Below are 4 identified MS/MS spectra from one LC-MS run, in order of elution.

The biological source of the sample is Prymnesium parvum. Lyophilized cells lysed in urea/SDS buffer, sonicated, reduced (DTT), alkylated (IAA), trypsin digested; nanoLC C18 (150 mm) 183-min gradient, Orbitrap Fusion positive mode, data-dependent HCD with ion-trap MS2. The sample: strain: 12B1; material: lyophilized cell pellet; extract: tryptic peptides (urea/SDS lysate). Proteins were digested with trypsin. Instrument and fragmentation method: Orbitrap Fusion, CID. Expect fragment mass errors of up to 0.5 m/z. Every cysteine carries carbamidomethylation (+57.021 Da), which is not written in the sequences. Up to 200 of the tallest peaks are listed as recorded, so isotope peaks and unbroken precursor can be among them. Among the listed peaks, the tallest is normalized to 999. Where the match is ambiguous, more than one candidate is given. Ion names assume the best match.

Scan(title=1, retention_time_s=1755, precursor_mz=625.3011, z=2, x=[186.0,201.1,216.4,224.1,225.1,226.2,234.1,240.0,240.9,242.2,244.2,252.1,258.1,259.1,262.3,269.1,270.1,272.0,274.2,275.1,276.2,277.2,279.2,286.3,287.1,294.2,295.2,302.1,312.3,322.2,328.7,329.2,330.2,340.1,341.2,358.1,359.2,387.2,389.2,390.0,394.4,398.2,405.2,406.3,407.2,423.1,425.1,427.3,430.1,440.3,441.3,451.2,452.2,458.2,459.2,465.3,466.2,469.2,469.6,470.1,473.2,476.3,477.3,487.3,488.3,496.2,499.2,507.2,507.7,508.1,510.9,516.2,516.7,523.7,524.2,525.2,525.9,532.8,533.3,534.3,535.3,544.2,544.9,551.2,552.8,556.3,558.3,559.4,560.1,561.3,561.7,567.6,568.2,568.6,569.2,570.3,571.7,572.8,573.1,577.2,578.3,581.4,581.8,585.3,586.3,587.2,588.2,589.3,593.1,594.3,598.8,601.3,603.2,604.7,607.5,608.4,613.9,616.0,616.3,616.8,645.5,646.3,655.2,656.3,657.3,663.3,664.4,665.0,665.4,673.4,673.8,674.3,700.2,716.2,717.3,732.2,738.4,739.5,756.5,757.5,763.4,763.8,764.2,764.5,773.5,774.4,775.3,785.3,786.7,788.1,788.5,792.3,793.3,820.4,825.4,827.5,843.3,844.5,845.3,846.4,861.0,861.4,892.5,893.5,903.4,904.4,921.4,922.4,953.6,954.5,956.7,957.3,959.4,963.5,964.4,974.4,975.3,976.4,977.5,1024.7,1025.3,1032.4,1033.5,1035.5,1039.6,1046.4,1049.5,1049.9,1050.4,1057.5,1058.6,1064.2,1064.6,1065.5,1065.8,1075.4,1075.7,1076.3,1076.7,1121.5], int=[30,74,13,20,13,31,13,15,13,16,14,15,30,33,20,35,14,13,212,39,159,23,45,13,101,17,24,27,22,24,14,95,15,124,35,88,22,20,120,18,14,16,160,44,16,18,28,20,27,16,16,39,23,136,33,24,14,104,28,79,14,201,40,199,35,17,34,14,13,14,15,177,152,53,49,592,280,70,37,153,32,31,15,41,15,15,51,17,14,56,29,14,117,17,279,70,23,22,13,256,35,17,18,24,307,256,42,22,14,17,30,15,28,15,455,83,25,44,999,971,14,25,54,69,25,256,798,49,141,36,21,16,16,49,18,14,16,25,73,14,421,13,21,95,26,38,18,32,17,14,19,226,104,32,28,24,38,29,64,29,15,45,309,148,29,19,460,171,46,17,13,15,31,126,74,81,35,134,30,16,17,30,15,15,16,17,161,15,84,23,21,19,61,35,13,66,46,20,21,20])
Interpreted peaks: 276.2 [y(2) +TR]; 389.2 [y(3) +I]; 476.3 [y(4) +S]; 763.4 [y(7) +ASE]; 820.4 [y(8) +G]; 430.1 [b(5)]; 487.3 [b(6) +G]; 558.3 [b(7) +A]; 774.4 [b(9) +SE]; 861.4 [b(10) +S]; 974.4 [b(11) +I]; 458.2 [y(4)-H2O]; 469.2 [b(6)-H2O]; 1057.5 [b(12)-H2O]; 616.3 [precursor-H2O++]; 390.0 [y(3) isotope]; 477.3 [y(4) isotope]; 488.3 [b(6) isotope]; 559.4 [b(7) isotope]; 775.3 [b(9) isotope]; 975.3 [b(11) isotope]
Leading candidate: ADATAGASESITR 0.85; ADAATGASESITR 0.15
The order of two neighbouring residues is in doubt.
Mods: none
Chemical formula: C49H84N16O22
Protein match: Uncharacterized protein (AB1Y20_015234, A0AB34K1Y5)
Residues: 503-515

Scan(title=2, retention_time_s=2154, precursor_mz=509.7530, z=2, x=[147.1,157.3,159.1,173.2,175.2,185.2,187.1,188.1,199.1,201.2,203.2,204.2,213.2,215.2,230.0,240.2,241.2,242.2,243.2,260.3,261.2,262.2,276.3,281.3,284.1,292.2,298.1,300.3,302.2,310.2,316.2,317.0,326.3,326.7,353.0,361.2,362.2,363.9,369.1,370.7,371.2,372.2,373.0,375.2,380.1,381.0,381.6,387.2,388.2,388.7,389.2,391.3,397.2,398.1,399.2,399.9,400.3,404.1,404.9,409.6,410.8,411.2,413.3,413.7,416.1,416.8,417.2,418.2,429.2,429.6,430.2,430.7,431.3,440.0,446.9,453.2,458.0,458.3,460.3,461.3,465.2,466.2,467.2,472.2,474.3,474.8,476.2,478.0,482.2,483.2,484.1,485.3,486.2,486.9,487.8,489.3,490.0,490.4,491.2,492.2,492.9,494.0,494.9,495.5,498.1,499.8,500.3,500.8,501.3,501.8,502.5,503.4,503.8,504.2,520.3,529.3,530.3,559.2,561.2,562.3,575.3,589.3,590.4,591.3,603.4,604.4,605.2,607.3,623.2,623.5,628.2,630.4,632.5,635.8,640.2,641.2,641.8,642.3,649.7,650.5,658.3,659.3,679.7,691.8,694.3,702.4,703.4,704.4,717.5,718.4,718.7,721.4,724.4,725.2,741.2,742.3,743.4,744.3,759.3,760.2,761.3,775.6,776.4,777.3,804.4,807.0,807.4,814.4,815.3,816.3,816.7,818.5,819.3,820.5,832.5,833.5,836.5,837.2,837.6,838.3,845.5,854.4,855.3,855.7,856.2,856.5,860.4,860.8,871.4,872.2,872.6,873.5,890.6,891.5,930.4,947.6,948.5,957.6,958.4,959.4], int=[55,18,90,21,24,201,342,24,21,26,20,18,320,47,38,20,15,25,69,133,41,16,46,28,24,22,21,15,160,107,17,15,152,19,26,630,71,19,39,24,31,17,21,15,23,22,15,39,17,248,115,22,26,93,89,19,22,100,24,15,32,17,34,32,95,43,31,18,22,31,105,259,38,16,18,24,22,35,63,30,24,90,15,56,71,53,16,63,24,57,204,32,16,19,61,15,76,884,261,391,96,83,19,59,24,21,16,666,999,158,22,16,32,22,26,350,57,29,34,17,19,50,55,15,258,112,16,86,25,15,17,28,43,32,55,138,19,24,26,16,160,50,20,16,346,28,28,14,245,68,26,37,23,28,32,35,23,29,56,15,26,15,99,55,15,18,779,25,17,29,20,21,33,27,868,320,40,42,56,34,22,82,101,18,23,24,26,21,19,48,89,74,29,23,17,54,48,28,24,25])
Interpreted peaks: 147.1 [y(1) +K]; 260.3 [y(2) +I]; 361.2 [y(3) +T]; 490.4 [y(4) +E]; 603.4 [y(5) +I]; 717.5 [y(6) +N]; 832.5 [y(7) +D]; 947.6 [y(8) +D]; 187.1 [b(2) +AD]; 302.2 [b(3) +D]; 416.1 [b(4) +N]; 529.3 [b(5) +I]; 658.3 [b(6) +E]; 759.3 [b(7) +T]; 872.6 [b(8) +I]; 814.4 [y(7)-H2O]; 284.1 [b(3)-H2O]; 641.2 [b(6)-NH3]; 742.3 [b(7)-NH3]; 854.4 [b(8)-H2O]; 159.1 [a(2)]; 500.8 [precursor-H2O++]; 362.2 [y(3) isotope]; 491.2 [y(4) isotope]; 530.3 [b(5) isotope]; 604.4 [y(5) isotope]; 659.3 [b(6) isotope]; 718.4 [y(6) isotope]; 760.2 [b(7) isotope]; 815.3 [y(7)-H2O isotope]; 833.5 [y(7) isotope]
Leading candidate: ADDNIETIK 0.99
Mods: none
Chemical formula: C42H71N11O18
Protein match: UMP-CMP kinase (AB1Y20_000184, A0AB34K458)
Residues: 240-248

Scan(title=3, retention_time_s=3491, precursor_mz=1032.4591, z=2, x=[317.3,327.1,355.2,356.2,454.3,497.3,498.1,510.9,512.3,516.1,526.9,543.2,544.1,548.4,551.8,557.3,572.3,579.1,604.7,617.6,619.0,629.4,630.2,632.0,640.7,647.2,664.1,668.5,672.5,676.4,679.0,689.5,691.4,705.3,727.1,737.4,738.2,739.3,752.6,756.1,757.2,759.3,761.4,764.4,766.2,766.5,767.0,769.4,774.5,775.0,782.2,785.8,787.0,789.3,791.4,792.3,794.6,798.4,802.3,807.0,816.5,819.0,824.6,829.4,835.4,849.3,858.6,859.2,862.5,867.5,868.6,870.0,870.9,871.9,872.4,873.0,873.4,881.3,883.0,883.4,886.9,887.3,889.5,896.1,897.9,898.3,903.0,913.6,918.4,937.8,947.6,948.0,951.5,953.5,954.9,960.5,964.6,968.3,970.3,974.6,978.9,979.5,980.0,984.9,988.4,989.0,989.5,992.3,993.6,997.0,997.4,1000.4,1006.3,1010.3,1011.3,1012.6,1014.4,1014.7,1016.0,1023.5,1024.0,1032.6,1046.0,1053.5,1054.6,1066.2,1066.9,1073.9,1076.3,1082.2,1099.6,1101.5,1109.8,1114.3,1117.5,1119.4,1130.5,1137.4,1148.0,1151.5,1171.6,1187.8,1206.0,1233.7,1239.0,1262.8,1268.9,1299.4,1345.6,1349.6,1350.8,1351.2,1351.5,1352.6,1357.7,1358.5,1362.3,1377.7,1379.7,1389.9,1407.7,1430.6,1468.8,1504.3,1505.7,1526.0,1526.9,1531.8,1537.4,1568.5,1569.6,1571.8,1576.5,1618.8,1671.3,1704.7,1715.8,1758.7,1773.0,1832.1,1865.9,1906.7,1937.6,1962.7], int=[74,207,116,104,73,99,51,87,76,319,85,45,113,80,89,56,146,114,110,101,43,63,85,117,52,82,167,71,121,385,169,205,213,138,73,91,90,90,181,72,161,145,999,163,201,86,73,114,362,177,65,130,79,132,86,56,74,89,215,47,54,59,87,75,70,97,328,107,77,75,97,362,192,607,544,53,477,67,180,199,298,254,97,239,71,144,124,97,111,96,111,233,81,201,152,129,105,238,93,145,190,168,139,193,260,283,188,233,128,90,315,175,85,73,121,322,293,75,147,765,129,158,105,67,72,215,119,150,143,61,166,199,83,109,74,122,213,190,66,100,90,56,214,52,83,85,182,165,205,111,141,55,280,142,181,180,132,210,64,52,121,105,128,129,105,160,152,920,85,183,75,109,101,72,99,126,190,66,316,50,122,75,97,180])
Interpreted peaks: 761.4 [y(7)]; 947.6 [y(9) +SV]; 1262.8 [y(12) +EGE]; 632.0 [y(12)++]; 1377.7 [y(13) +D]; 689.5 [y(13)++]; 1531.8 [y(15) +PG]; 766.5 [y(15)++]; 1618.8 [y(16) +S]; 1715.8 [y(17) +P]; 858.6 [y(17)++]; 1773.0 [y(18) +G]; 630.2 [b(6)]; 802.3 [b(8) +GD]; 988.4 [b(10) +EG]; 1117.5 [b(11) +E]; 1704.7 [b(17)]; 543.2 [y(5)-NH3]; 629.4 [y(6)-H2O]; 913.6 [b(9)-H2O]; 1099.6 [b(11)-H2O]; 774.5 [a(8)]; 1023.5 [precursor-H2O++]
Leading candidate: QYGPSPGDEGESVNSSIGQR 0.99
Mods: none
Chemical formula: C84H130N26O35
Protein match: HECT-type E3 ubiquitin transferase (AB1Y20_001964, A0AB34J6L7)
Residues: 1148-1167

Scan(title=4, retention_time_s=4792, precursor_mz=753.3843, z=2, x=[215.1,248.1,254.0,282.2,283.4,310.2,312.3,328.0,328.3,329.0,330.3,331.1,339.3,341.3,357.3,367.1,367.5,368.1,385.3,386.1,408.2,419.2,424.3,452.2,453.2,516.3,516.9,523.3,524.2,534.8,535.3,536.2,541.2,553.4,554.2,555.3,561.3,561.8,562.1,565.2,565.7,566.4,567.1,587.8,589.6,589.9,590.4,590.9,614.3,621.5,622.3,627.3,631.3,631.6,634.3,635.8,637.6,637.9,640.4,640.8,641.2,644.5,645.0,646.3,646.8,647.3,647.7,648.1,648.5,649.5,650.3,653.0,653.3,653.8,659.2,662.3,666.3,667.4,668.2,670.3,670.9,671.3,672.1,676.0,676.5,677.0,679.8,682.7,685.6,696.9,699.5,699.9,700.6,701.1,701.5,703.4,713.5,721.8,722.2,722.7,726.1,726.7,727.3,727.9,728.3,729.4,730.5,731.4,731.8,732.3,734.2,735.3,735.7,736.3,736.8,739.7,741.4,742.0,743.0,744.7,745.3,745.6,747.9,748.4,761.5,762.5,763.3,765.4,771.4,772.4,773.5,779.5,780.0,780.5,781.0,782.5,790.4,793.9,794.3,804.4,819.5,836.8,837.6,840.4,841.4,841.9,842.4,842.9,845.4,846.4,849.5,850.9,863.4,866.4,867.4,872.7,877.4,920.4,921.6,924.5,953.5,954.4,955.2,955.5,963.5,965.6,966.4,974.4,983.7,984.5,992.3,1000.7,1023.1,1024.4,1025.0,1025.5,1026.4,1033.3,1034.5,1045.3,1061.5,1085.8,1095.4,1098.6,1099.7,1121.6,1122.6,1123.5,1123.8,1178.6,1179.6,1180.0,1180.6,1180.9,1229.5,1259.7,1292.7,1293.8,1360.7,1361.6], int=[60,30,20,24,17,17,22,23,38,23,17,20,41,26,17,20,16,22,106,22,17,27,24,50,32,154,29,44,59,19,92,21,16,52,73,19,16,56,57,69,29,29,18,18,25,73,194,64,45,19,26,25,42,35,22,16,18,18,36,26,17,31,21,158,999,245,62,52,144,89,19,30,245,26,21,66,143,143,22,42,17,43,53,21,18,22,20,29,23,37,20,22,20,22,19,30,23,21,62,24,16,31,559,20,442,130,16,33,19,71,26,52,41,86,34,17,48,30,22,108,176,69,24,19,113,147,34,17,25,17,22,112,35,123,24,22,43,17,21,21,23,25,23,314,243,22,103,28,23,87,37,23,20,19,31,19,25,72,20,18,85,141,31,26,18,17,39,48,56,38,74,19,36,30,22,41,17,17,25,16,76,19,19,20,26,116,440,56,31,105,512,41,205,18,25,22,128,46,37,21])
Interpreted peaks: 248.1 [y(2) +TK]; 523.3 [y(4) +DC]; 670.3 [y(5) +M(+15.99)]; 727.3 [y(6) +G]; 840.4 [y(7) +I]; 953.5 [y(8) +L]; 1024.4 [y(9) +A]; 1121.6 [y(10) +P]; 1178.6 [y(11) +G]; 646.3 [y(12)++ +I]; 215.1 [b(2) +TI]; 328.3 [b(3) +I]; 385.3 [b(4) +G]; 553.4 [b(6) +PA]; 666.3 [b(7) +L]; 779.5 [b(8) +I]; 983.7 [b(10) +GM(+15.99)]; 1098.6 [b(11) +D]; 653.3 [y(5)-NH3]; 535.3 [b(6)-H2O]; 761.5 [b(8)-H2O]; 745.3 [precursor-NH3++]; 386.1 [b(4) isotope]; 536.2 [b(6)-H2O isotope]; 984.5 [b(10) isotope]
Leading candidate: TIIGPALIGM(+15.99)DCTK 0.99
Mods: oxidation on M10
Chemical formula: C64H112N16O21S2
Protein match: phosphopyruvate hydratase (AB1Y20_011702, A0AB34IJ96)
Residues: 71-84